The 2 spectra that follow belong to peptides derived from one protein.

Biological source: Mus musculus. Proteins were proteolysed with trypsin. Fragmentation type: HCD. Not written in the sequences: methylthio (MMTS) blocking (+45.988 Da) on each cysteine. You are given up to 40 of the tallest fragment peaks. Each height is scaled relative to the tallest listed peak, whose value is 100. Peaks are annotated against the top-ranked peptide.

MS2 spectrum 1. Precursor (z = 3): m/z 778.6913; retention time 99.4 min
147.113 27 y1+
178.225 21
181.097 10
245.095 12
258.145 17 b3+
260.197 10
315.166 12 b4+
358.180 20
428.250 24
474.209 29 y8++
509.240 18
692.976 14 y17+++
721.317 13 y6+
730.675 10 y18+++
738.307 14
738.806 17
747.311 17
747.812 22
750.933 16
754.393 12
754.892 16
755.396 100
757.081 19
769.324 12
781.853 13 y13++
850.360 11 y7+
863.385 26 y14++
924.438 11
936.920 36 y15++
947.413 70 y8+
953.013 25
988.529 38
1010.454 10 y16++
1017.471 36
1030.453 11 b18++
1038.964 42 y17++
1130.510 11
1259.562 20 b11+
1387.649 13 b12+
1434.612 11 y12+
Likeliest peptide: SGLGFFYKDEDKPEDEMAQK
Conf.: confident
Other contenders: none

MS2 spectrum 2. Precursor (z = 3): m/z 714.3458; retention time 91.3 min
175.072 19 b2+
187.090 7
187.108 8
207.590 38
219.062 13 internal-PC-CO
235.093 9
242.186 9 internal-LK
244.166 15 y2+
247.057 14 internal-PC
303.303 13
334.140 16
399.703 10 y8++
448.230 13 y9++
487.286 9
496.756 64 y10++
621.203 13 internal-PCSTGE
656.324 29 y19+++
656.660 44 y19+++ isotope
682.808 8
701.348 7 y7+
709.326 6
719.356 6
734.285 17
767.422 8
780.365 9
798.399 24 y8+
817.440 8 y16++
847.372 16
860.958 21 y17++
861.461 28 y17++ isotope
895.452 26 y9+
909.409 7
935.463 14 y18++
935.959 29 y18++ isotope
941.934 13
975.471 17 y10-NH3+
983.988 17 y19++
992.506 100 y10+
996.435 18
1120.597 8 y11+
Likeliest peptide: SSPCSTGEILKPPPPSEGSPK
Conf.: confident
Other contenders: none

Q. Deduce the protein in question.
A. Calmodulin-regulated spectrin-associated protein 3 (Camsap3, Q80VC9).

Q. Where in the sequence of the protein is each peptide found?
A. SSPCSTGEILKPPPPSEGSPK (530-550), SGLGFFYKDEDKPEDEMAQK (881-900).

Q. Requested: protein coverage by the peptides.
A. Of 1252 residues, they cover 41 (3%).